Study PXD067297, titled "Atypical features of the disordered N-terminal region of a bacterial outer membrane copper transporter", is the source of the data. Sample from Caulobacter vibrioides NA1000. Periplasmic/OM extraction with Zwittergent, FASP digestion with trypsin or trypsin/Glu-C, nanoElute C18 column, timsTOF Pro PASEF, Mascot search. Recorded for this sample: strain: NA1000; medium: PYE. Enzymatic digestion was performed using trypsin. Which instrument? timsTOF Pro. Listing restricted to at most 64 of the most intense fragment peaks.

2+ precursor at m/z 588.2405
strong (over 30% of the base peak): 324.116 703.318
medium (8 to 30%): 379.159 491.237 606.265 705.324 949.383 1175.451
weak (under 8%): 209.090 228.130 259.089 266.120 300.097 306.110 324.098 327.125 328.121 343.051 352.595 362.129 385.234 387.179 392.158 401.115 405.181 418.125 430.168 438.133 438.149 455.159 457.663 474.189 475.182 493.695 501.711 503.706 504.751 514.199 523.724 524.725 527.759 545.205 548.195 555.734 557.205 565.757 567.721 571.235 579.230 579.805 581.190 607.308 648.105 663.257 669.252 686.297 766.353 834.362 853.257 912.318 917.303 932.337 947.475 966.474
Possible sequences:
1. EPDMPDNMAR | 99%
Mods: none
Molecular formula: C46H74N14O18S2
Matched intensity: 51%
Protein's organism: Caulobacter vibrioides
Measured neutral mass: 1174.466 Da
Residues whose order the peaks leave open: N7-R10
Ion assignments: 491.24 [y(4)], 606.27 [y(5) +D], 703.32 [y(6) +P], 834.36 [y(7) +M], 949.38 [y(8) +D], 523.72 [y(9)++ +P], 686.30 [y(6)-NH3], 209.09 [b(2)-H2O], 324.12 [b(3)-H2O], 455.16 [b(4)-H2O], 912.32 [b(8)-H2O], 579.23 [parent-H2O++]